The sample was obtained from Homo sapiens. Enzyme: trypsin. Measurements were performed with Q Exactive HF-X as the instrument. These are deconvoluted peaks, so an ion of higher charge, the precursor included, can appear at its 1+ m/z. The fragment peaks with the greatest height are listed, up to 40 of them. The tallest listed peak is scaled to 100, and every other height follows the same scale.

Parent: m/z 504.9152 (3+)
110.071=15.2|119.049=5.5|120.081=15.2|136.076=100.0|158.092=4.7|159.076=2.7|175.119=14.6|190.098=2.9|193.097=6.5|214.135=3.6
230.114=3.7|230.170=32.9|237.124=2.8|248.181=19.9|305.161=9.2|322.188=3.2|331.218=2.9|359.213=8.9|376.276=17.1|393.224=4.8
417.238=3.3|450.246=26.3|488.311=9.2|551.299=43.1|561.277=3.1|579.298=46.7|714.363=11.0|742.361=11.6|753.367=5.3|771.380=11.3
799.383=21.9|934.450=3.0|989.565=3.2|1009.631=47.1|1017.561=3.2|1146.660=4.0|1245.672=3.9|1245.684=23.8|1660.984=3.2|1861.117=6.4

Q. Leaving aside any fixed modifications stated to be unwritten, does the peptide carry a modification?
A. Yes, record a TMT 6/10/11-plex tag on the N-terminus.

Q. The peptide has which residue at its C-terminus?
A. Residue: arginine (R).

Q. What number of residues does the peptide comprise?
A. Peptide length = 11 residues.

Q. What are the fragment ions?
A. 175.12 y1 | 322.19 y2 | 393.22 y3 | 450.25 y4 | 551.30 y5 | 714.36 y6 | 771.38 y7 | 934.45 y8 | 359.21 b1 | 579.30 b3 | 742.36 b4 | 799.38 b5 | 158.09 y1-NH3 | 305.16 y2-NH3 | 753.37 y7-H2O | 331.22 a1 | 159.08 internal TG | 230.11 internal TGA | 120.08 F immonium | 136.08 Y immonium | 230.17 cleaved tag

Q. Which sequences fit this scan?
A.
  (tmt)-EGYYGYTGAFR (99%)

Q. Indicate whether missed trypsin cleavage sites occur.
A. It has none.

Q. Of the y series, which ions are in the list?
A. y1, y2, y3, y4, y5, y6, y7 and y8.

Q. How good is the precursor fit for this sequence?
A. The computed m/z is 504.9155; the error is therefore -0.7 ppm.

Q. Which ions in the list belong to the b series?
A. b1, b3, b4 and b5.